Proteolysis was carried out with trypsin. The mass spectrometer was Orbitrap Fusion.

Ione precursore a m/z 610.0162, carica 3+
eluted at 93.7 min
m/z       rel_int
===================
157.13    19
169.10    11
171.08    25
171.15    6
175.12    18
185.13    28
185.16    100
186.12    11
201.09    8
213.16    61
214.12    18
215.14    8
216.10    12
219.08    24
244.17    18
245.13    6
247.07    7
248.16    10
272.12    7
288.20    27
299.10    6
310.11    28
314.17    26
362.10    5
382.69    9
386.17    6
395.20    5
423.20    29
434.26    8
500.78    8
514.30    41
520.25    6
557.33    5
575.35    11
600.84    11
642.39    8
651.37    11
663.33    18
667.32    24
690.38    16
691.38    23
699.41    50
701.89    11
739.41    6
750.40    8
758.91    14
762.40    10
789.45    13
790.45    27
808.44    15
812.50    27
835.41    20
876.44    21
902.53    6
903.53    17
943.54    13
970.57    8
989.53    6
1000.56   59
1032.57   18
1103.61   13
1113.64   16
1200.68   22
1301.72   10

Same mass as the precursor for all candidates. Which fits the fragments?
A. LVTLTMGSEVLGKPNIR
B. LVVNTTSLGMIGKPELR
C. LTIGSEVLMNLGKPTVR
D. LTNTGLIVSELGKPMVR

Best fit: B
Matches (b and y ions) = 4 for A, 19 for B, 2 for C and 3 for D.

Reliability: very strong
Annotated peaks: y(1) 175.12, y(2) 288.20, y(4) 514.30, y(5) 642.39, y(6) 699.41, y(7) 812.50, y(8) 943.54, y(9) 1000.56, y(9)++ 500.78, y(10) 1113.64, y(10)++ 557.33, y(11) 1200.68, y(11)++ 600.84, y(12) 1301.72, y(12)++ 651.37, y(13)++ 701.89, y(14)++ 758.91, y(15)++ 808.44, b(2) 213.16, y(14)-NH3++ 750.40, a(2) 185.16, GK internal 186.12, VN internal 214.12, NT internal 216.10
Probable co-eluting peptide: DGHLPFPAINVNDSVTK, charge 3, m/z 608.65; its peaks: y(2) 248.16, b(3) 310.11, b(4) 423.20, y(4) 434.26, b(5) 520.25, y(6) 663.33, b(6) 667.32, y(7) 762.40, b(8) 835.41, y(8) 876.44, y(9) 989.53